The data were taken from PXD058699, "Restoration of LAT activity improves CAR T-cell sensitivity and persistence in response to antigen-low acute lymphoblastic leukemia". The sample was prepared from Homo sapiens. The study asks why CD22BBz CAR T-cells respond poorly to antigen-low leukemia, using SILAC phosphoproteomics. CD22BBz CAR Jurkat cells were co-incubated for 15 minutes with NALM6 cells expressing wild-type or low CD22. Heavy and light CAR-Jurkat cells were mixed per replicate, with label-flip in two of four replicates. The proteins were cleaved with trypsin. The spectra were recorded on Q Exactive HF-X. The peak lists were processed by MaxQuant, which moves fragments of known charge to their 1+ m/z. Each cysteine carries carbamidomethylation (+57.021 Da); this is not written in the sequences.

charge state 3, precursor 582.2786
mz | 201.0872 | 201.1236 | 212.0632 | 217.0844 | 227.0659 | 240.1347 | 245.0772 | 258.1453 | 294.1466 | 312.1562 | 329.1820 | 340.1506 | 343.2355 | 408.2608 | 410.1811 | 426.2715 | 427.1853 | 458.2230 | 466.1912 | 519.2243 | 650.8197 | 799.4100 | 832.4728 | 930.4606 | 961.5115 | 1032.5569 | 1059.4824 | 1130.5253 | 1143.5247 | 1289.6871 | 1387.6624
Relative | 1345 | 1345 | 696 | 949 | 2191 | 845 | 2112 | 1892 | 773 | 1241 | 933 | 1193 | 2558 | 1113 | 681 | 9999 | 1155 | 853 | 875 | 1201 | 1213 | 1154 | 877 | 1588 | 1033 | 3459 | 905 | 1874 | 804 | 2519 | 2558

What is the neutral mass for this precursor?
Subtract 1.00728 from the m/z and multiply the result by 3: 1743.814 Da.

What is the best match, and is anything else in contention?
EDLSGIAEMFKT[Phospho]PVK
How sure: 99%

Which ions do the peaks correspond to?
343.2355 is y3+; 799.4100 is y6+; 930.4606 is y7+; 1059.4824 is y8+; 1130.5253 is y9+; 650.8197 is y11++; 1387.6624 is y12+; 245.0772 is b2+; 426.2715 is y4-H3PO4+; 832.4728 is y7-H3PO4+; 961.5115 is y8-H3PO4+; 1032.5569 is y9-H3PO4+; 1289.6871 is y12-H3PO4+; 227.0659 is b2-H2O+; 340.1506 is b3-H2O+; 427.1853 is b4-H2O+; 217.0844 is a2+; 201.0872 is internal AE; 201.1236 is internal LS; 240.1347 is internal LSG-H2O; 258.1453 is internal LSG; 329.1820 is internal SGIA

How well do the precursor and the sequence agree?
The m/z calculates to 582.2791, so the error is -0.8 ppm.

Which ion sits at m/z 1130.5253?
m/z 1130.5253, ion y9+, the last 9 residues (AEMFKTPVK), charge 1+.

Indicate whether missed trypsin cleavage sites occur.
The chain stayed uncut after K11, which makes 1.

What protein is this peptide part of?
Proliferation marker protein Ki-67 (MKI67, P46013), residues 750 to 764.